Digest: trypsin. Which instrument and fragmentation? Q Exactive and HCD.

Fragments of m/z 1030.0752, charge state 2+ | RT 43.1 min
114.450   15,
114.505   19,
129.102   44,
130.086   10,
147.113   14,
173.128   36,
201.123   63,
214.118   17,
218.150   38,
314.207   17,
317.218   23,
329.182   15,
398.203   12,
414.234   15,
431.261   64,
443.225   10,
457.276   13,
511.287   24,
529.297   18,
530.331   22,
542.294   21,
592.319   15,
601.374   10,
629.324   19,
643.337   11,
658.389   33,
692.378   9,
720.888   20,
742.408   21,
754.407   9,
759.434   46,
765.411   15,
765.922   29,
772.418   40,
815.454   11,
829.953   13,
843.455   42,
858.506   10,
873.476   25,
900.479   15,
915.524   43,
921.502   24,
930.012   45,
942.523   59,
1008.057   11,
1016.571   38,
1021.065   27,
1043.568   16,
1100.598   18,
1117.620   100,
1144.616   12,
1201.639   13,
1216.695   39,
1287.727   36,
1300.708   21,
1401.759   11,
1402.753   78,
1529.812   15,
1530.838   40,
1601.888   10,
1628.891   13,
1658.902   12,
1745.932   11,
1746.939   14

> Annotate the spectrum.
147.113: y1 +K
218.150: y2 +A
317.218: y3 +V
431.261: y4 +N
530.331: y5 +V
658.389: y7 +GA
759.434: y8 +T
858.506: y9 +V
915.524: y10 +G
1016.571: y11 +T
1117.620: y12 +T
1216.695: y13 +V
1287.727: y14 +A
1402.753: y15 +D
1530.838: y16 +K
765.922: y16^2+
1601.888: y17 +A
1658.902: y18 +G
829.953: y18^2+
1745.932: y19 +S
873.476: y19^2+
930.012: y20^2+ +L
201.123: b2 +TV
314.207: b3 +L
529.297: b6 +SGA
772.418: b8 +KD
843.455: b9 +A
942.523: b10 +V
1043.568: b11 +T
1144.616: b12 +T
1201.639: b13 +G
1300.708: b14 +V
1401.759: b15 +T
1529.812: b17 +GA
765.411: b17^2+
1628.891: b18 +V
921.502: b20^2+ +NV
129.102: y1-H2O
130.086: y1-NH3
414.234: y4-NH3
742.408: y8-NH3
1100.598: y12-NH3
511.287: b6-H2O
754.407: b8-H2O
592.319: b13-H2O^2+
692.378: b15-H2O^2+
720.888: b16-H2O^2+
173.128: a2
1021.065: prec-H2O^2+
214.118: int. VN
329.182: int. LSGA
1746.939: y19 iso1

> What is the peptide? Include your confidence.
TVLSGAKDAVTTGVTGAVNVAK
Match confidence: 99%
Alternative assignments: nothing close